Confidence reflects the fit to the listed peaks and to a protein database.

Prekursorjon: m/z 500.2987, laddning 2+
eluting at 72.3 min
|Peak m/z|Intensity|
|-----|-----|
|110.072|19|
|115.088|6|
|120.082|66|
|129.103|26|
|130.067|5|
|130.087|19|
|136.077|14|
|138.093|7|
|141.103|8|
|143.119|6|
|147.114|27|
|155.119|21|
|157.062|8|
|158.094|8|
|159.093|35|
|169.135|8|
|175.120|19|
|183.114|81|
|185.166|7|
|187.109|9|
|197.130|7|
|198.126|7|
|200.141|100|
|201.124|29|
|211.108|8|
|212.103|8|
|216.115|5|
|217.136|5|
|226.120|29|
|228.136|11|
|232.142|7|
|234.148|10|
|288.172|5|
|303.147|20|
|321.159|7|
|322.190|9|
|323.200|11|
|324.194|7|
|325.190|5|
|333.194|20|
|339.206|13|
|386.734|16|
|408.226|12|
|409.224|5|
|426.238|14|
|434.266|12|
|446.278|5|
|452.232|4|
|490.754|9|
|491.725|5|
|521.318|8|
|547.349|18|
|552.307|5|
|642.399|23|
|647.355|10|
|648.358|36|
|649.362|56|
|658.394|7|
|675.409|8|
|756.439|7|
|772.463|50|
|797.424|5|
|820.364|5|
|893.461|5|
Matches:
1. NLPQLSISK, secure, 99%
Calculated monoisotopic mass: 998.5760 Da; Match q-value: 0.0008; Species: Bombyx mori; Measured neutral mass: 998.583 Da
What each peak is:
  129.103 y1-H2O
  130.087 y1-NH3
  147.114 y1
  200.141 a2
  211.108 b2-NH3
  228.136 b2
  234.148 y2
  325.190 b3
  339.206 internal LPQ
  386.734 y7 2+
  426.238 internal PQLS
  434.266 y4
  547.349 y5
  675.409 y6
  772.463 y7

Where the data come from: Taxonomy: Bombyx mori. The protease here was trypsin. The mass spectrometer used was Orbitrap Exploris 480, with HCD as the fragmentation method.